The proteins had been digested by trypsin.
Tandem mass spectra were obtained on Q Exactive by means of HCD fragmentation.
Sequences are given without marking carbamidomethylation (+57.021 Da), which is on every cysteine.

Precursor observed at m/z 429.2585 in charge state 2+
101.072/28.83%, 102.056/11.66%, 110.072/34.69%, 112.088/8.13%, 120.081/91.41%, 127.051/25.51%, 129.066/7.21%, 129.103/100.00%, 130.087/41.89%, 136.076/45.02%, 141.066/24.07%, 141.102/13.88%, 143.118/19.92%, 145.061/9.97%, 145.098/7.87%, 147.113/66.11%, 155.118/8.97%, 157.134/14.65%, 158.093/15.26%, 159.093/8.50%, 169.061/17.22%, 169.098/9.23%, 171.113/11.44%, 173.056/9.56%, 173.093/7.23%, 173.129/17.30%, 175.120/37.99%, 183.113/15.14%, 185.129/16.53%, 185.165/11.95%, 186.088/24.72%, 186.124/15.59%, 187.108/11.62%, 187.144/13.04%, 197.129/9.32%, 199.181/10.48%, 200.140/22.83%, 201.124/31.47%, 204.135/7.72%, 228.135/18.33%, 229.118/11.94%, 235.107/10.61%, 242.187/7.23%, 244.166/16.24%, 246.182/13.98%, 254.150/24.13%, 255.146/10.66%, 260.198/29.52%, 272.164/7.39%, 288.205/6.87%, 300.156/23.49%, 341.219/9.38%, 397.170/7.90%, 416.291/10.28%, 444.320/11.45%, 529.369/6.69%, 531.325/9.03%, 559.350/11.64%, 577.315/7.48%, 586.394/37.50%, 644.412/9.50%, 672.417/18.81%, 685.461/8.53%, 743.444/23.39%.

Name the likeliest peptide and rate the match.
1) ANLDAIIK, 0.95

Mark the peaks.
y1-H2O = 129.103, y1-NH3 = 130.087, y1 = 147.113, a2 = 158.093, b2-NH3 = 169.061, b2 = 186.088, y2-H2O = 242.187, y2 = 260.198, b4-NH3 = 397.170, y4 = 444.320, y5 = 559.350
Probable co-eluting peptide: GDVGLGLVK (2+), giving b2 = 173.056, y2 = 246.182, y4 = 416.291, y5 = 529.369, y6 = 586.394, y7 = 685.461